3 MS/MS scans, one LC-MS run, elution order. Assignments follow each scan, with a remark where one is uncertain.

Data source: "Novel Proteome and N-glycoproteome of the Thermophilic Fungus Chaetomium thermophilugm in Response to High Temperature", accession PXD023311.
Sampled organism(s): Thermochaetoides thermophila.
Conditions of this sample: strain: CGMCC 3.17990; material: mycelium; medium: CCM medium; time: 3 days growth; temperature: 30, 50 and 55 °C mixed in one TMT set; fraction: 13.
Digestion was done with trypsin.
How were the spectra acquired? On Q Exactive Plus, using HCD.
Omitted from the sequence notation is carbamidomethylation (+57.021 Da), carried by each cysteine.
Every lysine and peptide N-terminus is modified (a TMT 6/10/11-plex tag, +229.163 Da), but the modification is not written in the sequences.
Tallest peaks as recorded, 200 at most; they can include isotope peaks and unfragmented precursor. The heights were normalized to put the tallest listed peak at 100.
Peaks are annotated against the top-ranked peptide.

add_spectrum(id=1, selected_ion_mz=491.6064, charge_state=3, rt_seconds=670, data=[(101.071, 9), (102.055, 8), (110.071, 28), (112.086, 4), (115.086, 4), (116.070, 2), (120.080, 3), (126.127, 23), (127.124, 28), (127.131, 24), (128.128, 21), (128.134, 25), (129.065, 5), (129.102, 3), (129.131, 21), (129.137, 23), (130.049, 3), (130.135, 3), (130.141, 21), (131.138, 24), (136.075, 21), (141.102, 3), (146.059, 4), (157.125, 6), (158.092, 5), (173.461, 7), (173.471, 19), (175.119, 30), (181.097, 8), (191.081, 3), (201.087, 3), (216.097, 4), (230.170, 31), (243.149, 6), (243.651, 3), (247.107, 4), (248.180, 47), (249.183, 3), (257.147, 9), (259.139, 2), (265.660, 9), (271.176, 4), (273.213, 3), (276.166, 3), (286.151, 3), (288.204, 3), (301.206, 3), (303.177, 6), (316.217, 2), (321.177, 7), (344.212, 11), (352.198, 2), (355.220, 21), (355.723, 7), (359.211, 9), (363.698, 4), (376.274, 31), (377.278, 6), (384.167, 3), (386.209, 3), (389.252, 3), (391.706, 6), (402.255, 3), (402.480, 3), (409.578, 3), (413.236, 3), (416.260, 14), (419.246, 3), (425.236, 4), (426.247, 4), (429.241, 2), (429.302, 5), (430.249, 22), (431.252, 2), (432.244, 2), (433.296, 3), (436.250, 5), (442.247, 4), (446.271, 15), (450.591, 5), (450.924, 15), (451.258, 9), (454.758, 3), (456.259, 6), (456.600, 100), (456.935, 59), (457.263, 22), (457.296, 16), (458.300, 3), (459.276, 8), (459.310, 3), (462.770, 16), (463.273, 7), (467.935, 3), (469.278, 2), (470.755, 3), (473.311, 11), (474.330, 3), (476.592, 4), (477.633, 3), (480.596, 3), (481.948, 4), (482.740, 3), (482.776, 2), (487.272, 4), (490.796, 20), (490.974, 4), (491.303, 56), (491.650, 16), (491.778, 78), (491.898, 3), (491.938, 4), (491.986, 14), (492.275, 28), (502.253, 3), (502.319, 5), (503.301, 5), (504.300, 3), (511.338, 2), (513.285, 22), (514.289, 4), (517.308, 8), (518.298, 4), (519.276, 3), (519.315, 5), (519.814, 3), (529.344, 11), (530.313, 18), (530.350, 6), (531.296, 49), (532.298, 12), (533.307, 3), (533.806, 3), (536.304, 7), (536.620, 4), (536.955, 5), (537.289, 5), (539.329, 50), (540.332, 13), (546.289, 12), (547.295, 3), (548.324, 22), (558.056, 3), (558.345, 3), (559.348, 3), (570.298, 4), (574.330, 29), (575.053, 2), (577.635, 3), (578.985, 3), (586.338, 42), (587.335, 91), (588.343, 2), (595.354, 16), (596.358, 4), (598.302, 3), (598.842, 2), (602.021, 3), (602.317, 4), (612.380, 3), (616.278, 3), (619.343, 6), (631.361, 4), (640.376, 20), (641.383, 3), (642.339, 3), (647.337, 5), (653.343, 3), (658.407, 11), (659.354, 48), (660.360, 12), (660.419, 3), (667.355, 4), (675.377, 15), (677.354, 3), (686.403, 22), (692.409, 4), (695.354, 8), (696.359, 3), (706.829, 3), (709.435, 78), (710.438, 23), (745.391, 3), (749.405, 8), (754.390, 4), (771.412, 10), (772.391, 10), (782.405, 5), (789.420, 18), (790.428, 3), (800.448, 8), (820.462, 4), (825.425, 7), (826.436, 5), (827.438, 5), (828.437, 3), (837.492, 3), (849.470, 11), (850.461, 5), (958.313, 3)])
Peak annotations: -
Peptide call: no confident match

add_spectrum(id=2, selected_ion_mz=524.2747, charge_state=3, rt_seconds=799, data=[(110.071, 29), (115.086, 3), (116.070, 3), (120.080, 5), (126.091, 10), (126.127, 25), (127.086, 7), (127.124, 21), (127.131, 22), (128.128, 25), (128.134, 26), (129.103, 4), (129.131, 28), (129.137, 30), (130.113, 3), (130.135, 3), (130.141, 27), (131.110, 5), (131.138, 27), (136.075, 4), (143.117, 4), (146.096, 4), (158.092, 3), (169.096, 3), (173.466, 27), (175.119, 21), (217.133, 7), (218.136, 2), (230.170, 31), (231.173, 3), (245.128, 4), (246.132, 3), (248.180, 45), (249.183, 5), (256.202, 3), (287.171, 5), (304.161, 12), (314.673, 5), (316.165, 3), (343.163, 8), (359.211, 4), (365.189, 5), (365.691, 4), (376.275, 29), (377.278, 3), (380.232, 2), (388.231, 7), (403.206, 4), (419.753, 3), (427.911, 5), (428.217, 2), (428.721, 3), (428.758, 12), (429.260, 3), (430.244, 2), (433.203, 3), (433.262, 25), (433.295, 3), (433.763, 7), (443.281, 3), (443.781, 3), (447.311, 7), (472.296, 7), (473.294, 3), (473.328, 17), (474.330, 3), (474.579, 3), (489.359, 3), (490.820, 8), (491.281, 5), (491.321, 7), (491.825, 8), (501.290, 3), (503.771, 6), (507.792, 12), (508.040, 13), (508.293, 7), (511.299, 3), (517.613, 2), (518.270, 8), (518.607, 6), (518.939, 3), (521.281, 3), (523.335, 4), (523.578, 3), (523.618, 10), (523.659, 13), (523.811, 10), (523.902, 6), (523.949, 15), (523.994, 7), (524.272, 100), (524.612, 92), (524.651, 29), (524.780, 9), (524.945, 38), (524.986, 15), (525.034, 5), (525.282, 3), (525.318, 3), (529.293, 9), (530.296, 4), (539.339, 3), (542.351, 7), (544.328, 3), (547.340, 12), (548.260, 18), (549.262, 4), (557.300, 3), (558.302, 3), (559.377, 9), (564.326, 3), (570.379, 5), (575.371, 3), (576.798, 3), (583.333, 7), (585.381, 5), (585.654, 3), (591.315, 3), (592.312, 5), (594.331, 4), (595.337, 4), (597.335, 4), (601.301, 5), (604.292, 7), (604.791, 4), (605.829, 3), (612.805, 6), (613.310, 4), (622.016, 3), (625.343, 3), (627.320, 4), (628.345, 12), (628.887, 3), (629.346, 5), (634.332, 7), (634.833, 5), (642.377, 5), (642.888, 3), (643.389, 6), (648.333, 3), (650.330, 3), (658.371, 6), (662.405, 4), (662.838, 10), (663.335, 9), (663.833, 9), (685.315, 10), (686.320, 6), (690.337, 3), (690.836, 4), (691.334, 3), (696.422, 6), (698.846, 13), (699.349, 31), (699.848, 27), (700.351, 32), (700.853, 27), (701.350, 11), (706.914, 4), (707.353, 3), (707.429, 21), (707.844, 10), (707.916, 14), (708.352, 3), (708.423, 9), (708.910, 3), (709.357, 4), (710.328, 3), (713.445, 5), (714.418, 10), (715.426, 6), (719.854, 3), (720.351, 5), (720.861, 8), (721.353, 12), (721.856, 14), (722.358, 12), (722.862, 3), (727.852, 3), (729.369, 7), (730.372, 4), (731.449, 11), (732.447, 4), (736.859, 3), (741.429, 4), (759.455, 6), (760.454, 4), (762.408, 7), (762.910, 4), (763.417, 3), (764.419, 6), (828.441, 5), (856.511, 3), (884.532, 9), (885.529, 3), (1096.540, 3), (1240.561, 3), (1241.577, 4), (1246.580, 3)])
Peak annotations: -
Peptide call: unidentified

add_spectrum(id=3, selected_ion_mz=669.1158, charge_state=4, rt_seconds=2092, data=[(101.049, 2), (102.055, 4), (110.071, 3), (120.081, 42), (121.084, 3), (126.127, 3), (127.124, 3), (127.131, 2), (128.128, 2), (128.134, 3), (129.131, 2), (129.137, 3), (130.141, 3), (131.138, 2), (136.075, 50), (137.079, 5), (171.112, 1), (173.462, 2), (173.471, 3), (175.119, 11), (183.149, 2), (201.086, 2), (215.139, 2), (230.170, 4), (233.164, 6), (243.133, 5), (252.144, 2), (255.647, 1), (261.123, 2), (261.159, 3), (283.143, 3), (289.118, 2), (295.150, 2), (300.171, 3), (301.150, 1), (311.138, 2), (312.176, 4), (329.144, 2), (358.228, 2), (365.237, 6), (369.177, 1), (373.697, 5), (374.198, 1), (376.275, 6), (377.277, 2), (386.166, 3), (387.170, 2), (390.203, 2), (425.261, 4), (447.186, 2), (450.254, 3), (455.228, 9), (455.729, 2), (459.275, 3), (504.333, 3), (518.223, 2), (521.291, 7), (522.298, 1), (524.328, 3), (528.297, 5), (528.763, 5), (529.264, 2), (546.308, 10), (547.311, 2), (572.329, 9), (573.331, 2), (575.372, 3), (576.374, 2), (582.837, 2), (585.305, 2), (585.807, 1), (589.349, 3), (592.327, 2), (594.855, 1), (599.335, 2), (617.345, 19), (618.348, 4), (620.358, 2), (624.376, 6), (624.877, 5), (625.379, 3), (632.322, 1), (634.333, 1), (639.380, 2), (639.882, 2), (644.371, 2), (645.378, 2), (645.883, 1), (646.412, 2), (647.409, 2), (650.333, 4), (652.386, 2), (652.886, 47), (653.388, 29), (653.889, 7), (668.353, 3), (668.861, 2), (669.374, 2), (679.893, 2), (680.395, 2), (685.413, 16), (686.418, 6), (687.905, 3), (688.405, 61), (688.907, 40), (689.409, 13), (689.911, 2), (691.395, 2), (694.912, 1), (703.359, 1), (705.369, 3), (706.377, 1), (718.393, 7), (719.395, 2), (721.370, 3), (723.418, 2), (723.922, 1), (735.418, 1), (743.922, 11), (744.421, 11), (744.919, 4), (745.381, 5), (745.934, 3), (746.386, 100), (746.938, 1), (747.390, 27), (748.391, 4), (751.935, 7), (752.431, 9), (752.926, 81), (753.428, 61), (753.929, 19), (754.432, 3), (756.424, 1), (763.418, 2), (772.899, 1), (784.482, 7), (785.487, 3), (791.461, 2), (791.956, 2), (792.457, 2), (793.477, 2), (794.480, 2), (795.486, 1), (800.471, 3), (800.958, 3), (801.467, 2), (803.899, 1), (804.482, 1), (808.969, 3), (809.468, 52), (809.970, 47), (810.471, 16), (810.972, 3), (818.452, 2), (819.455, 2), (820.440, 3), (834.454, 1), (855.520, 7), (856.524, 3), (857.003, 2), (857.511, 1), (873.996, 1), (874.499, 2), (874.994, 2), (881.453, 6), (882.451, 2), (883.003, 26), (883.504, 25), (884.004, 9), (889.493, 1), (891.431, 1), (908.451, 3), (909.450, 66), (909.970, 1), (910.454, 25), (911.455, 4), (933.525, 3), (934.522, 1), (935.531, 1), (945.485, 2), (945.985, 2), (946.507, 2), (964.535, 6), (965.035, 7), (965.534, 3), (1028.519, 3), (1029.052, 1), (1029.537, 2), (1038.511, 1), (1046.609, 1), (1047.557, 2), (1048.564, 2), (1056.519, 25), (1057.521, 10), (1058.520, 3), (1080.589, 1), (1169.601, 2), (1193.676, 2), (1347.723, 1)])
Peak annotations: -
Peptide call: no reliable match